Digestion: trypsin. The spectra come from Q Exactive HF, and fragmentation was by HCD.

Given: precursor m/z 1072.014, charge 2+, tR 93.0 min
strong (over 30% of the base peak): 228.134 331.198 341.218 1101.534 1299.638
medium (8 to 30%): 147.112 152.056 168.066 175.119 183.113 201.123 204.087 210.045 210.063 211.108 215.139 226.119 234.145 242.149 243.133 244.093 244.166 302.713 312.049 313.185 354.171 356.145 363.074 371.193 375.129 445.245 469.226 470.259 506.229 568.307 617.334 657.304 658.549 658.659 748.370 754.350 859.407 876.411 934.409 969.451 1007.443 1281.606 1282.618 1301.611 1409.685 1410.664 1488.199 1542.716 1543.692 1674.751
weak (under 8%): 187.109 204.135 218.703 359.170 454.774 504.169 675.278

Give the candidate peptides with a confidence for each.
  VQLEMDQPTPQQMATNPSK (prob. 0.99)

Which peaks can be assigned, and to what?
228.134: b2, 1299.638: y12, 1101.534: y10, 331.198: y3, 341.218: b3, 1282.618: y12-NH3, 244.093: int DQ, 147.112: y1, 243.133: int LE, 211.108: b2-NH3, 1410.664: y13-NH3, 470.259: b4, 226.119: int QP, 617.334: y6, 215.139: int LE-CO, 242.149: int QL, 748.370: y7, 313.185: y3-H2O, 1281.606: y12-H2O, 234.145: y2, 445.245: y4, 371.193: int QLE, 657.304: int PQQMAT, 1542.716: y14, 1409.685: y13-H2O, 859.407: y8-NH3, 876.411: y8